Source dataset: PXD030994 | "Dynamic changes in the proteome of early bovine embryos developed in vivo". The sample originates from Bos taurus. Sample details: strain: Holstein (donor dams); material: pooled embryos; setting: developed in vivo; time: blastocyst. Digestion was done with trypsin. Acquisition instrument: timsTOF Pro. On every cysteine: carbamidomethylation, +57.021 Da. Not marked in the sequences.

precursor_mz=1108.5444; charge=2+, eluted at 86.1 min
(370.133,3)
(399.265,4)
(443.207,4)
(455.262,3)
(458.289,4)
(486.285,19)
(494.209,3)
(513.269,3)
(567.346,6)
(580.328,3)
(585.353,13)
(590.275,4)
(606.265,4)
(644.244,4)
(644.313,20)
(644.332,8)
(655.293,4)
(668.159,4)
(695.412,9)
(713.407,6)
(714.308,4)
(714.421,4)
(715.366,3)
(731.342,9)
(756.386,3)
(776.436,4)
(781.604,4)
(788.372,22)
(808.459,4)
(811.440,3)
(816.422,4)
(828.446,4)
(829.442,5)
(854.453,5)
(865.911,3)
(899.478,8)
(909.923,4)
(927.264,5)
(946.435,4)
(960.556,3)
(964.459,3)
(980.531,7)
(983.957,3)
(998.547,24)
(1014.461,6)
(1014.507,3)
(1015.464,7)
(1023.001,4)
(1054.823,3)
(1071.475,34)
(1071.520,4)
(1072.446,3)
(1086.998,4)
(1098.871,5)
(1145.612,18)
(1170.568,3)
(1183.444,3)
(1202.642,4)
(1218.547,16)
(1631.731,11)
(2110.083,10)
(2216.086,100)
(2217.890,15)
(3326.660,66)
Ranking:
#1 TALLSVGADAVFGPEGSPWEGR - 99%
Modifications: none
Theoretical neutral mass: 2215.0909 Da
Precursor mass error: -7.5 ppm
Matched intensity: 60%
From protein: Immunoglobulin superfamily member 3 (IGSF3, F1MJ00)
Precursor neutral mass: 2215.074 Da
What each peak is: 644.313: y5 | 731.342: y6 +S | 788.372: y7 +G | 1014.461: y9 +PE | 1071.475: y10 +G | 1218.547: y11 +F | 1631.731: y16 | 865.911: y17++ +V | 399.265: b4 | 486.285: b5 +S | 585.353: b6 +V | 713.407: b8 +GA | 828.446: b9 +D | 899.478: b10 +A | 998.547: b11 +V | 1145.612: b12 +F | 1202.642: b13 +G | 714.308: y6-NH3 | 567.346: b6-H2O | 695.412: b8-H2O | 980.531: b11-H2O | 2216.086: precursor | 1015.464: y9 isotope